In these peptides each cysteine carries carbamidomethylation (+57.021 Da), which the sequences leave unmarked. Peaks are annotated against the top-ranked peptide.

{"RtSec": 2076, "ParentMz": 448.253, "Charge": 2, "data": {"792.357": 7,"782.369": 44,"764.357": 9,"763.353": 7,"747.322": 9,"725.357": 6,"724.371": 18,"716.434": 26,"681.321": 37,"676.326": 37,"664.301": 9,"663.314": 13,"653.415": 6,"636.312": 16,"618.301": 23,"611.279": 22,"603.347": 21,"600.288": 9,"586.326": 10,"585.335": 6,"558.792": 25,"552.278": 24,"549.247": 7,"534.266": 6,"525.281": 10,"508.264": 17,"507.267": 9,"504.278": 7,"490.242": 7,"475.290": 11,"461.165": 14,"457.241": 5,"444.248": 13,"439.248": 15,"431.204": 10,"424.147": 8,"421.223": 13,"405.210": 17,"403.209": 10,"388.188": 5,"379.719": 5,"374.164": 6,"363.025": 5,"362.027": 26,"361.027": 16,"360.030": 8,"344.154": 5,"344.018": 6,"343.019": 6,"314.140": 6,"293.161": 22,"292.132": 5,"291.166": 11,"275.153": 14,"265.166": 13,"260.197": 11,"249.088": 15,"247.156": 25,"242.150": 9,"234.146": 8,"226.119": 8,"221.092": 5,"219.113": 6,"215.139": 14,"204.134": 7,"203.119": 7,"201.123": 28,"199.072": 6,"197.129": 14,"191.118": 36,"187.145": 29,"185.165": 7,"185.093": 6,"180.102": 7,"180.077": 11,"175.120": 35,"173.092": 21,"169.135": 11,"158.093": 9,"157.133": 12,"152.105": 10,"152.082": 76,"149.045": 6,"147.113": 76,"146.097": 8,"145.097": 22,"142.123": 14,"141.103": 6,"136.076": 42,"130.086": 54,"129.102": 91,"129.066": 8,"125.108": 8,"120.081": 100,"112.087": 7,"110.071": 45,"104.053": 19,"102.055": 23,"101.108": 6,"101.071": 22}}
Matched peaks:
mz,ion
129.10,y1-H2O
147.11,y1
152.08,a1
130.09,y1-NH3
110.07,imm. H
716.43,y6
618.30,b5-H2O
101.07,imm. Q
293.16,b2
603.35,y5
636.31,b5
439.25,p-H2O^2+
275.15,b2-H2O
421.22,b3
265.17,a2
180.08,b1
475.29,y4
260.20,y2
586.33,y5-NH3
403.21,b3-H2O
490.24,b4-H2O
101.11,imm. K
585.34,y5-H2O
457.24,int LQSQ
Ranked matches:
1. [Acetyl]-HLQSQIK, probability 85%
Mods: acetylation on the N-terminus
Formula: C39H66N12O12
From protein: transketolase (692848, Q2F645)
Species: Bombyx mori
Observed mass: 894.491 Da
Order not fixed by the main ion series: S4-Q5

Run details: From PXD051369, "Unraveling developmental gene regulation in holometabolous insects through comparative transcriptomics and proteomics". Sample species: Bombyx mori. Sample conditions: material: whole animal; time: egg, freshly laid (white); stage: egg. For digestion, trypsin was used. For these measurements the instrument was Orbitrap Exploris 480 and fragmentation was done by HCD.